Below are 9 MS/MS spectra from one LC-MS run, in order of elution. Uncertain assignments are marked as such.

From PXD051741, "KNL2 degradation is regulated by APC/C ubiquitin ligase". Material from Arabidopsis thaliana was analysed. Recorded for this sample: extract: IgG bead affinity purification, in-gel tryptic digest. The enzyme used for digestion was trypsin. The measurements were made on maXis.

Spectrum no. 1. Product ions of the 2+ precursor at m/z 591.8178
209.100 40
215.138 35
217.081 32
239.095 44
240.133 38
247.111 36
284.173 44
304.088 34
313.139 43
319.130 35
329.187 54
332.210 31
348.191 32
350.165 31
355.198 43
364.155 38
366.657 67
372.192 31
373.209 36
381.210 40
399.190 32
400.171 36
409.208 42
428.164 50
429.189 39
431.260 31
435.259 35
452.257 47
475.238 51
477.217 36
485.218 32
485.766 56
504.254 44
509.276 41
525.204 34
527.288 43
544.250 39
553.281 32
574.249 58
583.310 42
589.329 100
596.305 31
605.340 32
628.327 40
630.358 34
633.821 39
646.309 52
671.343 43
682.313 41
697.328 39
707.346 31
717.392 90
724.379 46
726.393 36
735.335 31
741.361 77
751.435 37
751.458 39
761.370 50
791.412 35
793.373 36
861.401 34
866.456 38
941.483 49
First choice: LQSISAMPAHK
Confidence: high
Lower-ranked matches: none in contention
Residues whose order the peaks leave open: L1-Q2, S5-A6, P8-A9, H10-K11
Interpreted peaks:
mz,ion
284.173,y2 +HK
452.257,y4 +PA
583.310,y5 +M
741.361,y7 +SA
941.483,y9 +SI
329.187,b3 +LQS

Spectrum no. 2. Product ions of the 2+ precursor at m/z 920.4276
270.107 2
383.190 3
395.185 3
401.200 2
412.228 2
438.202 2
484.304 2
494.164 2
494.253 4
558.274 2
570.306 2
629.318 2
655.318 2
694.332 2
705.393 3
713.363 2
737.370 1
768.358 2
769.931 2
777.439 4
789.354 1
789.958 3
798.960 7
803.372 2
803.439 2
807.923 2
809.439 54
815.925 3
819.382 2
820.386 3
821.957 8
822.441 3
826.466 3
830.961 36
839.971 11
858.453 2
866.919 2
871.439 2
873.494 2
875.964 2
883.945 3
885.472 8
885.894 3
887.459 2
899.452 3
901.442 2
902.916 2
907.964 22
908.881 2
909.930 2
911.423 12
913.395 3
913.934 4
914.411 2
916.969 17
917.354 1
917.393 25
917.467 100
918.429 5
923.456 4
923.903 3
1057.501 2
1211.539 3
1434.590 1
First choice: EASLLDGENQQQDGAHK
Confidence: high
Lower-ranked matches: none in contention
Residues whose order the peaks leave open: E1-A2, S3-L4, L5-D6, G7-N9, Q12-D13, G14-K17
Interpreted peaks:
mz,ion
412.228,y4
655.318,y6 +QD
911.423,y8 +QQ
1211.539,y11 +GEN
820.386,y15²⁺
401.200,b4
629.318,b6 +LD
768.358,y14-NH3²⁺
270.107,b3-H2O
383.190,b4-H2O

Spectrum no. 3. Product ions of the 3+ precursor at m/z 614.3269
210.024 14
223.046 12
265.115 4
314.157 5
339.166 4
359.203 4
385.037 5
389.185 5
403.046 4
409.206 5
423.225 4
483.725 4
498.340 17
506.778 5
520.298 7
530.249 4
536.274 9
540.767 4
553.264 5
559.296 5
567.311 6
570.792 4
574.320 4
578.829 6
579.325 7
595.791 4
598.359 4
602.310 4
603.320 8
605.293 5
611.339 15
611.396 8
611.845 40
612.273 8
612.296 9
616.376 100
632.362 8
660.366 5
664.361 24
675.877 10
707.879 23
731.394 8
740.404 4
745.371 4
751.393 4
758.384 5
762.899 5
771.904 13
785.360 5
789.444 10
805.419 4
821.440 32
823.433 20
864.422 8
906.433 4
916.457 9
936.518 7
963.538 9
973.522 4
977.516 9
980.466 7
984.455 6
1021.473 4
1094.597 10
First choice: AQVQSPLEVM(+15.99)NIRPSR
Confidence: high
Lower-ranked matches: none in contention
Residues whose order the peaks leave open: A1-Q2, P6-L7, E8-R13, P14-R16
Interpreted peaks:
mz,ion
359.203,y3 +PSR
559.296,y9²⁺
664.361,y11²⁺ +PL
707.879,y12²⁺ +S
771.904,y13²⁺ +Q
821.440,y14²⁺ +V
632.362,y11-CH4SO²⁺
675.877,y12-CH4SO²⁺
762.899,y13-H2O²⁺
789.444,y14-CH4SO²⁺

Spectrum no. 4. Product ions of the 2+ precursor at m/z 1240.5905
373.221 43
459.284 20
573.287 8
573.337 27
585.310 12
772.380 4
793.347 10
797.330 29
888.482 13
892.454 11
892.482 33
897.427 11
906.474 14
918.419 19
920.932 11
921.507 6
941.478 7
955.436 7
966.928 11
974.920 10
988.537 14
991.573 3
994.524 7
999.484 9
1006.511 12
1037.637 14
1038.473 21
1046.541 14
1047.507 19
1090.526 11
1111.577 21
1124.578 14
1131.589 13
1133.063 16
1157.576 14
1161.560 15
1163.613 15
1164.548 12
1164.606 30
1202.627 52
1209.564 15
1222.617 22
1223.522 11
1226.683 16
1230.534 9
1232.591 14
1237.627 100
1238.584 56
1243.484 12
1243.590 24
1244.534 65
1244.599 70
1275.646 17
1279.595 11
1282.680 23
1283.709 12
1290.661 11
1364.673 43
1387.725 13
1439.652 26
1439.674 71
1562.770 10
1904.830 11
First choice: SQSAQESTVTTENAGTSDISITPR
Confidence: high
Lower-ranked matches: none in contention
Residues whose order the peaks leave open: S1-V9, T10-T16, S17-I19, S20-I21, T22-R24
Interpreted peaks:
mz,ion
373.221,y3 +TPR
573.337,y5 +SI
888.482,y8 +SDI
1562.770,y15
918.419,b9

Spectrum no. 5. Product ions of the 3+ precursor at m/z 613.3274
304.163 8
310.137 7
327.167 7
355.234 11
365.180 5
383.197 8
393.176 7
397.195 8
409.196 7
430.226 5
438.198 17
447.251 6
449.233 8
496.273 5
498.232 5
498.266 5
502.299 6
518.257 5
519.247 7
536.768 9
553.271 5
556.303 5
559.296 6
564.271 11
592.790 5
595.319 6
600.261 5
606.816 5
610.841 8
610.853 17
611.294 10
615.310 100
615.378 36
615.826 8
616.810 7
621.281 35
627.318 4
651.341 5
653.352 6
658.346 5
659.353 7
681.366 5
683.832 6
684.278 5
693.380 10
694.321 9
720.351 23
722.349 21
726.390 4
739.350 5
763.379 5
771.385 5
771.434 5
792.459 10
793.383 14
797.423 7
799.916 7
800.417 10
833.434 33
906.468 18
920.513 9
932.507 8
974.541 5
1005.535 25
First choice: AVEEHQVLVIVGDTGSGK
Confidence: high
Lower-ranked matches: none in contention
Residues whose order the peaks leave open: A1-Q6, G12-D13, T14-K18
Interpreted peaks:
mz,ion
449.233,y5
621.281,y7 +GD
720.351,y8 +V
833.434,y9 +I
932.507,y10 +V
694.321,b6
793.383,b7 +V
397.195,b7²⁺
906.468,b8 +L
1005.535,b9 +V

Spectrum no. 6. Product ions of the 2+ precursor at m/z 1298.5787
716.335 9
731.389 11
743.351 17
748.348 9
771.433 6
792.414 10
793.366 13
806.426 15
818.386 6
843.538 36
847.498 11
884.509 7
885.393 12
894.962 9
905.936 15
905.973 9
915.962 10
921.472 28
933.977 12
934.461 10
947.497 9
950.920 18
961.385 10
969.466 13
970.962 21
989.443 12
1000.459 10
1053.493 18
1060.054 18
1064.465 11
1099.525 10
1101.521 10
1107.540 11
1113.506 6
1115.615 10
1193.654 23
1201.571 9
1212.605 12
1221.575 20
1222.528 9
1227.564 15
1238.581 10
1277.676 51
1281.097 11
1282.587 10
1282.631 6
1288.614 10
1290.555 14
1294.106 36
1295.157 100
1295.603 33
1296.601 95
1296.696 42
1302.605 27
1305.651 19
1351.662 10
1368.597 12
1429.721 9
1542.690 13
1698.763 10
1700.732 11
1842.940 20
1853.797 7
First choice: VDGIQTEQEVEEGEGTTENQFEK
Confidence: low
Lower-ranked matches: none in contention
Interpreted peaks:
mz,ion
1053.493,y9
1368.597,y12 +EGE
1853.797,y16
743.351,b7
1000.459,b9 +QE
1099.525,b10 +V
1222.528,y11-NH3

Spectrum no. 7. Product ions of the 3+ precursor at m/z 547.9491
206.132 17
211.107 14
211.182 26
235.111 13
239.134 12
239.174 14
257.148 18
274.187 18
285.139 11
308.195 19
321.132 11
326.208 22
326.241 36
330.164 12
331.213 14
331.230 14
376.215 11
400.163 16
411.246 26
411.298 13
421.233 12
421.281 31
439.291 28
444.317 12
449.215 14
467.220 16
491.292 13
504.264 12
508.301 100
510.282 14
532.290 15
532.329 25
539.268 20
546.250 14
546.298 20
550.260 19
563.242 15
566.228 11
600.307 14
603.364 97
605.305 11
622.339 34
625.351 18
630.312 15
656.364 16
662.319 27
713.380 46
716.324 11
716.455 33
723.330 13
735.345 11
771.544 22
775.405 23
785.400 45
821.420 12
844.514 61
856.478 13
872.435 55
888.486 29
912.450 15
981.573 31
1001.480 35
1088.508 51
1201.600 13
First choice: SEDDLTHQLAMIIR
Confidence: high
Lower-ranked matches: none in contention
Residues whose order the peaks leave open: S1-E2, D3-T6, M11-R14
Interpreted peaks:
mz,ion
532.329,y4
603.364,y5 +A
716.455,y6 +L
844.514,y7 +Q
981.573,y8 +H
491.292,y8²⁺
713.380,y12²⁺
821.420,precursor²⁺

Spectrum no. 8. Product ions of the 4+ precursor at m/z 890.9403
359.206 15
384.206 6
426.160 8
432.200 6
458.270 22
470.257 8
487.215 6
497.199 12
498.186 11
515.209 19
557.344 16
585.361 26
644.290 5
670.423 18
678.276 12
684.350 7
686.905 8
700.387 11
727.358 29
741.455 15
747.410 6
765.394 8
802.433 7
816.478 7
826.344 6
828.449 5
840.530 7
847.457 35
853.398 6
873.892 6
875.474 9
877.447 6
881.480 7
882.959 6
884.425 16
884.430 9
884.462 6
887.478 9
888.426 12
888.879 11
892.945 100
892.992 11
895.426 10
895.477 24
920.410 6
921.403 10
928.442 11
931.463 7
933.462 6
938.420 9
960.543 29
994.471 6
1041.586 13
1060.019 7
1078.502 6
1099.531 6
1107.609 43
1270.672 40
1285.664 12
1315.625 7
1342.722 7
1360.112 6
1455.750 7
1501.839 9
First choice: VEAALGSSNYVDNIMVHADPINSYC(+57.02)VALVVPSR
Confidence: low
Lower-ranked matches: none in contention
Interpreted peaks:
mz,ion
359.206,y3 +PSR
458.270,y4 +V
557.344,y5 +V
670.423,y6 +L
741.455,y7 +A
840.530,y8 +V

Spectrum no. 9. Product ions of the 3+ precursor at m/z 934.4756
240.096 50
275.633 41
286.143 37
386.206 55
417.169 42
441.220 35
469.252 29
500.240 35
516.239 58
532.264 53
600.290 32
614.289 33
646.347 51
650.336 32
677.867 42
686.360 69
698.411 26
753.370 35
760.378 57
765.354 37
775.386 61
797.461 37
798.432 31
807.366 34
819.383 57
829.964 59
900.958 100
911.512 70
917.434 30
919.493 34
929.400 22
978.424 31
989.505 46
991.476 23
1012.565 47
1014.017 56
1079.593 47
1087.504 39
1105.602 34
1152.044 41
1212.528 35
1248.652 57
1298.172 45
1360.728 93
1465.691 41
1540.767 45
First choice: SGLQFIENIPDDEALFTLIMEIHR
Confidence: high
Lower-ranked matches: none in contention
Residues whose order the peaks leave open: S1-Q4, F5-I6, N8-F16, I19-R24
Interpreted peaks:
mz,ion
798.432,y6
911.512,y7 +L
1012.565,y8 +T
1014.017,y17²⁺
386.206,b4
646.347,b6 +FI
775.386,b7 +E
516.239,b5-NH3